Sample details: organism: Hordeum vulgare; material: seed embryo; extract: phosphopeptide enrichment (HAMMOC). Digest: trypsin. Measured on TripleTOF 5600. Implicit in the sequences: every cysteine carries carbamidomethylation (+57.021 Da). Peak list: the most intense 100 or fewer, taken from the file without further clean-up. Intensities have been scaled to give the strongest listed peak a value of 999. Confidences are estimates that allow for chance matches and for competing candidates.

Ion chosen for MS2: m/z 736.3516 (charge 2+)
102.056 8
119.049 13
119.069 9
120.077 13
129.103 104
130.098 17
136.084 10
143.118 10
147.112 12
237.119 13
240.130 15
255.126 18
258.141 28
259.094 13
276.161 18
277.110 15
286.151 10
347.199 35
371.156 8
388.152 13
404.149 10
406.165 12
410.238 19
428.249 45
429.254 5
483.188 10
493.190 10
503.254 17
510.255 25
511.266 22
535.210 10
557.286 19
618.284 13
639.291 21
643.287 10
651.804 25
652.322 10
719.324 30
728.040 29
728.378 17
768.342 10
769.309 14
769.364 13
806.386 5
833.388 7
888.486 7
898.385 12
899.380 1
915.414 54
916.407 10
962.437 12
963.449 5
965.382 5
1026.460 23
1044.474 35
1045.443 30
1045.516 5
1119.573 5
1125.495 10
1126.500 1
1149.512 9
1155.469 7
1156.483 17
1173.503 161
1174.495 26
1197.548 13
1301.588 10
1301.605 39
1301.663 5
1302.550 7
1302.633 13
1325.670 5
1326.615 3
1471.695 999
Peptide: GLKEEFEEYAEK
Match confidence: confident
Elemental formula: C66H98N14O24; Calculated mass: 1470.6878 Da; Share of listed intensity explained: 73%; Bond coverage: 9 of 11; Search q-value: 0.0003; Stretches of unproven order: G1-L2, A10-E11
Fragment assignments: imm E (102.06), y1-H2O (129.10), a2 (143.12), y1 (147.11), y2-H2O (258.14), y3 (347.20), b4-H2O (410.24), b4 (428.25), b4 iso1 (429.25), int EEYA (493.19), y4 (510.26), b5 (557.29), y5 (639.29), y6 (768.34), b7 (833.39), y7-NH3 (898.39), y7 (915.41), b8 (962.44), b8 iso1 (963.45), y8-H2O (1026.46), b9 (1125.50), b9 iso1 (1126.50), y9-H2O (1155.47), y9-NH3 (1156.48), y9 (1173.50), y10 (1301.61), precursor (1471.70)